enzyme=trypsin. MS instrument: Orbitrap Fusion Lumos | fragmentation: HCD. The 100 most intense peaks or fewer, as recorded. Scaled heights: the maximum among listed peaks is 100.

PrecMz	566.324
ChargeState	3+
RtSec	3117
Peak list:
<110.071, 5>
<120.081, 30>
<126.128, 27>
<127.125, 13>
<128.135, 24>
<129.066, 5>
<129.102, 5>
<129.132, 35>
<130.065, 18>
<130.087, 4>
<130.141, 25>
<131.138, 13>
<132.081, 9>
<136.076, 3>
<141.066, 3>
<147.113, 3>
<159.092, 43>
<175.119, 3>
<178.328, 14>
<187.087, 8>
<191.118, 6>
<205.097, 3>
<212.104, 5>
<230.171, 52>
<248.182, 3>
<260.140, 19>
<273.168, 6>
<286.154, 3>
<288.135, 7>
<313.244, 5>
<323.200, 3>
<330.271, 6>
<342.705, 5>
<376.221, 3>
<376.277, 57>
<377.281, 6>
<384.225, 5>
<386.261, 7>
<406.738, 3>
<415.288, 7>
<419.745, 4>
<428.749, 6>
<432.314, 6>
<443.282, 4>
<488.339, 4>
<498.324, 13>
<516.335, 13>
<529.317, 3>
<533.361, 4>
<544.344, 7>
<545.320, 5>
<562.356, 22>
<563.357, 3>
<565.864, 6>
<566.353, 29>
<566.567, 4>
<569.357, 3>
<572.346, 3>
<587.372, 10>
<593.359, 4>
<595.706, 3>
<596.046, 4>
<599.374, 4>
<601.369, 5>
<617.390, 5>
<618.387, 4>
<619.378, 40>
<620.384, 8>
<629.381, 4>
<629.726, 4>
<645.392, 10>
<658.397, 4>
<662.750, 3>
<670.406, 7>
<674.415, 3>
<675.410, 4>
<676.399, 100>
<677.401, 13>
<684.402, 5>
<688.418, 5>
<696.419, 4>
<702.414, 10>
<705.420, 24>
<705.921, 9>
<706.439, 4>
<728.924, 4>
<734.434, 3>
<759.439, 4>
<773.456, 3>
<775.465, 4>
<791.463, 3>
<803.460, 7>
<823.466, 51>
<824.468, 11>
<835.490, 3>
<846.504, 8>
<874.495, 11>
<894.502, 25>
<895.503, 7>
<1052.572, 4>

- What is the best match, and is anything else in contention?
  TWK(+229.16)GTAFGGWK(+229.16) (confidence 99%)

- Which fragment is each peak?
  immonium F at 120.081, reporter ion at 126.128, reporter ion at 127.125, reporter ion at 128.135, reporter ion at 129.132, reporter ion at 130.141, reporter ion at 131.138, immonium W at 159.092, int(FG) at 205.097, intact tag at 230.171, a2+ at 260.140, y2-NH3++ at 273.168, b2+ at 288.135, b3++ at 323.200, b4-H2O++ at 342.705, y1+ at 376.277, y1+ isotope at 377.281, int(K(+229.16)G) at 415.288, b6-H2O++ at 428.749, int(K(+229.16)GT-H2O) at 498.324, int(K(+229.16)GT) at 516.335, y2-H2O+ at 544.344, y2+ at 562.356, y2+ isotope at 563.357, int(K(+229.16)GTA) at 587.372, y3-H2O+ at 601.369, y3+ at 619.378, y3+ isotope at 620.384, b3+ at 645.392, a4+ at 674.415, y4+ at 676.399, y4+ isotope at 677.401, b4-H2O+ at 684.402, y9-H2O++ at 696.419, b4+ at 702.414, y9++ at 705.420, y9++ isotope at 705.921, a5+ at 775.465, b5+ at 803.460, y5+ at 823.466, y5+ isotope at 824.468, a6+ at 846.504, b6+ at 874.495, y6+ at 894.502, y6+ isotope at 895.503, y8+ at 1052.572

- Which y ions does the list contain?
  y1, y2, y3, y4, y5, y6, y8 and y9.

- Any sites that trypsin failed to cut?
  1, C-terminal to K3.

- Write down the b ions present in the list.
  b2, b3, b4, b5 and b6.